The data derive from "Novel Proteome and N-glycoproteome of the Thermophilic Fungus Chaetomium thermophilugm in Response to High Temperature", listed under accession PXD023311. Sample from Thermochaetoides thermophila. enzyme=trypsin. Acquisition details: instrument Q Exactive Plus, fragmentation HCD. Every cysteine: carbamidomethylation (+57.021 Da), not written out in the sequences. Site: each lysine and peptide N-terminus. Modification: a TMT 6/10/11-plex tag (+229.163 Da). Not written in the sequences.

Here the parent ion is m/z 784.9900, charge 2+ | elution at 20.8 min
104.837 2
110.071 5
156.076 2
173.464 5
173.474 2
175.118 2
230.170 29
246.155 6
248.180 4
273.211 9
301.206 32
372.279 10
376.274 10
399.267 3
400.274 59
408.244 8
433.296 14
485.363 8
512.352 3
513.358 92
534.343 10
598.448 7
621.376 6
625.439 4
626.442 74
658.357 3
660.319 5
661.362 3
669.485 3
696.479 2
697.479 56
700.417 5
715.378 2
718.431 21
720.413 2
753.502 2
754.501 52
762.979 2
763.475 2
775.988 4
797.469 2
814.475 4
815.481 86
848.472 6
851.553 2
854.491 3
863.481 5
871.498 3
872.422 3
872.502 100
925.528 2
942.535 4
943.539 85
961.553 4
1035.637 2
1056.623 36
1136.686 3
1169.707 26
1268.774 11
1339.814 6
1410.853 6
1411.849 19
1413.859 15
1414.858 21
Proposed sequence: AVLIAGPPSTGK
Assignment confidence: near certain
Other contenders: none in contention
Calculated monoisotopic mass: 1567.9703 Da
Error: -3.1 ppm
Share of listed intensity explained: 85%
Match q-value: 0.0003
Source protein: RuvB-like helicase (CTHT_0006170, G0RYC2)
Species: Chaetomium thermophilum
Precursor neutral mass: 1567.965 Da
Order not fixed by the main ion series: none
Fragment annotation: 230.17 -> intact tag; 273.21 -> a1; 301.21 -> b1; 372.28 -> a2; 376.27 -> y1; 400.27 -> b2; 408.24 -> y6(2+); 433.30 -> y2; 485.36 -> a3; 513.36 -> b3; 534.34 -> y3; 598.45 -> a4; 621.38 -> y4; 626.44 -> b4; 669.49 -> a5; 697.48 -> b5; 700.42 -> y5-H2O; 718.43 -> y5; 754.50 -> b6; 775.99 -> p-H2O(2+); 797.47 -> y6-H2O; 815.48 -> y6; 851.55 -> b7; 854.49 -> y7-H2O; 872.50 -> y7; 925.53 -> y8-H2O; 943.54 -> y8; 1035.64 -> b9; 1056.62 -> y9; 1136.69 -> b10; 1169.71 -> y10; 1268.77 -> y11